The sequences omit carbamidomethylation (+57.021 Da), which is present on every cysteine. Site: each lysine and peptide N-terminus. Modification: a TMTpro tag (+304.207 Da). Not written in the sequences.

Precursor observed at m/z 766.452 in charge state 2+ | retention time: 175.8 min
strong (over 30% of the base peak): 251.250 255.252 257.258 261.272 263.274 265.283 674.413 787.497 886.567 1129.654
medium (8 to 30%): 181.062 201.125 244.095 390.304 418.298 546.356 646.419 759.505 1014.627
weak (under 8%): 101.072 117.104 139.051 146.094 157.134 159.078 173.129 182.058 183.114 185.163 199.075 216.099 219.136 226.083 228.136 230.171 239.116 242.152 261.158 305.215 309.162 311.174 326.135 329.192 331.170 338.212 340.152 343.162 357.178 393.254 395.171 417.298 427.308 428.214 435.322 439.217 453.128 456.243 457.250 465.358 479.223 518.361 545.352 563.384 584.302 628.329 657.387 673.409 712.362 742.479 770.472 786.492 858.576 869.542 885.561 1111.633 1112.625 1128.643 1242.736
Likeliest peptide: IQQLVQDIASL (very strong)
Modified residues: only the fixed ones
Explained intensity: 58%
Bond coverage: 9 of 10
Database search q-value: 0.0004
Measured neutral mass: 1530.889 Da
Specificity: one end was not made by the enzyme
Fragment annotation: 101.072 imm. Q; 159.078 internal-AS; 201.125 y2-H2O; 219.136 y2; 228.136 internal-VQ; 242.152 internal-QL; 305.215 cleaved tag; 343.162 internal-VQD; 357.178 internal-QDI; 390.304 a1; 418.298 b1; 428.214 internal-QDIA; 456.243 internal-LVQD; 518.361 a2; 546.356 b2; 628.329 y6-H2O; 646.419 a3; 657.387 b3-NH3; 674.413 b3; 759.505 a4; 770.472 b4-NH3; 787.497 b4; 858.576 a5; 869.542 b5-NH3; 886.567 b5; 1014.627 b6; 1111.633 b7-H2O; 1112.625 b7-NH3; 1129.654 b7; 1242.736 b8

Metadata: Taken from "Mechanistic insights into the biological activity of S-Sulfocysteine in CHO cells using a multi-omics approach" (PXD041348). Species: Cricetulus griseus. Sample details: run type: fraction series; strain: CHO-K1 GS; material: cells; extract: tryptic peptides, high pH reversed-phase fraction; fraction: fraction 3. Protein digestion was performed with trypsin. What were the spectra measured on? timsTOF Pro.